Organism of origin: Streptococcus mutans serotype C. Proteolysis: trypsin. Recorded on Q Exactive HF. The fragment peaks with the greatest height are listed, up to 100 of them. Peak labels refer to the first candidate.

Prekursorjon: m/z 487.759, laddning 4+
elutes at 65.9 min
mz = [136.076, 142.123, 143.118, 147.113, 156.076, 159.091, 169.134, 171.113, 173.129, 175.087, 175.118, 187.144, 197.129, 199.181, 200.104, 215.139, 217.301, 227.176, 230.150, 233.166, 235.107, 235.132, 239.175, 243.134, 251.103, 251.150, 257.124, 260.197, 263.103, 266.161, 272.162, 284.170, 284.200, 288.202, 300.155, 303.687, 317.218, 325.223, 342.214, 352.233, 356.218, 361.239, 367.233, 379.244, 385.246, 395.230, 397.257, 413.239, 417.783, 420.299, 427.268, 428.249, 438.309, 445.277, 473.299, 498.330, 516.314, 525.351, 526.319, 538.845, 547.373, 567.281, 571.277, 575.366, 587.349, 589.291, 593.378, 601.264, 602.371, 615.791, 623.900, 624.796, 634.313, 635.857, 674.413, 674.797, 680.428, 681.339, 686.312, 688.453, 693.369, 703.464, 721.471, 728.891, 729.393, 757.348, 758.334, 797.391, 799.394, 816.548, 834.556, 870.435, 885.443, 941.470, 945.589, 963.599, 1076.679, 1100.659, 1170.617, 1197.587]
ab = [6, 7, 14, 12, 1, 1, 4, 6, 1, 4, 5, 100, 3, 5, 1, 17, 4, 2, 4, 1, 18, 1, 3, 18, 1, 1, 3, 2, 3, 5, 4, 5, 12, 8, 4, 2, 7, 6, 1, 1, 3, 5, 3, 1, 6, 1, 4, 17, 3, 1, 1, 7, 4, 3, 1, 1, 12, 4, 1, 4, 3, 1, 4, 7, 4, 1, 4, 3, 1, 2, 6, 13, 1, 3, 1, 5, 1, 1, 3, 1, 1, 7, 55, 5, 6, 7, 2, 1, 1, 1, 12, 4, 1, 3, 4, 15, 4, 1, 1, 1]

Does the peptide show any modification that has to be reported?
No, none.

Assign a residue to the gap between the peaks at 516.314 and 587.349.
That is a gap of 71.035, so it matches alanine (A) (residue mass 71.037).

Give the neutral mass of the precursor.
Subtract 1.00728 from the m/z and multiply the result by 4: 1947.007 Da.

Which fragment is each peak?
y1 +K 147.11, y2 +I 260.20, y3 +G 317.22, y4 +Q 445.28, y5 +A 516.31, y6 +A 587.35, y12^2+ 635.86, y13^2+ +D 693.37, y14^2+ +A 728.89, b2 +DF 263.10, b10^2+ 567.28, b11^2+ +D 624.80, b12^2+ +L 681.34, y4-18 427.27, y4-17 428.25, b11-18^2+ 615.79, a2 235.11, y14^2+ M+1 729.39

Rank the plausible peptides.
DFTKADAIRDDLAAQGIK - 0.99
Probably co-isolated: TIGLIEIPVKLHK/3 at m/z 487.64, with b2 215.14, b3 272.16, y2 284.17, b4 385.25, y3 397.26, b5 498.33, y4 525.35, y6 721.47, y7 834.56, y8 963.60, y9 1076.68